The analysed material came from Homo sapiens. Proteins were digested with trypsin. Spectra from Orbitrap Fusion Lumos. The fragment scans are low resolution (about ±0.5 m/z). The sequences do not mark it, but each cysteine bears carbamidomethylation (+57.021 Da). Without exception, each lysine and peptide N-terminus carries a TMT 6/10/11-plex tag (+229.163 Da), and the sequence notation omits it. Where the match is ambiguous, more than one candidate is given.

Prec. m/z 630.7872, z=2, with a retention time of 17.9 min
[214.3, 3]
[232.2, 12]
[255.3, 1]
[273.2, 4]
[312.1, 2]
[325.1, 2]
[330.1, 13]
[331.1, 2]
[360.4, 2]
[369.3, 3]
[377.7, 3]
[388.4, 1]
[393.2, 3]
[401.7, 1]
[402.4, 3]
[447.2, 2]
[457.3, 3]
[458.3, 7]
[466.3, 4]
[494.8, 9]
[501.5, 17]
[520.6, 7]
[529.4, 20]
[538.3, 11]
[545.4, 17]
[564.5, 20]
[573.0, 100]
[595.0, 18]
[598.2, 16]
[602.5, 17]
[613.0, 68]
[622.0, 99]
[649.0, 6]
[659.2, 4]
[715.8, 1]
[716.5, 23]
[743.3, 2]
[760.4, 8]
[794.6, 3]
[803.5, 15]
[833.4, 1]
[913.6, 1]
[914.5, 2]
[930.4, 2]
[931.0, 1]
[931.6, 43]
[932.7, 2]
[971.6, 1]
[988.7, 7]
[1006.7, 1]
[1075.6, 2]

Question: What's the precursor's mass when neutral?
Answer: In daltons, 1259.560, from (m/z − 1.00728) × 2.

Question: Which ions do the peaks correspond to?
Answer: y2 +SS(+79.97) 273.2, y3 +G 330.1, y4 +Q 458.3, y5 +S 545.4, y6 +N 659.2, y7 +T 760.4, b2 +TG 388.4, b3 +L 501.5, b4 +T 602.5, b5 +N 716.5, b6 +S 803.5, b7 +Q 931.6, b8 +G 988.7, b9 +S 1075.6, y3-H3PO4 232.2, y3-H2O 312.1, y5-H3PO4 447.2, b7-H2O 913.6, p-H2O^2+ 622.0, b7 M+1 932.7

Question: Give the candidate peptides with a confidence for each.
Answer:
* TGLTNSQGSS(+79.97) 98%

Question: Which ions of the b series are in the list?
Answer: b2, b3, b4, b5, b6, b7, b8 and b9.

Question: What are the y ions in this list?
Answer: y2, y3, y4, y5, y6 and y7.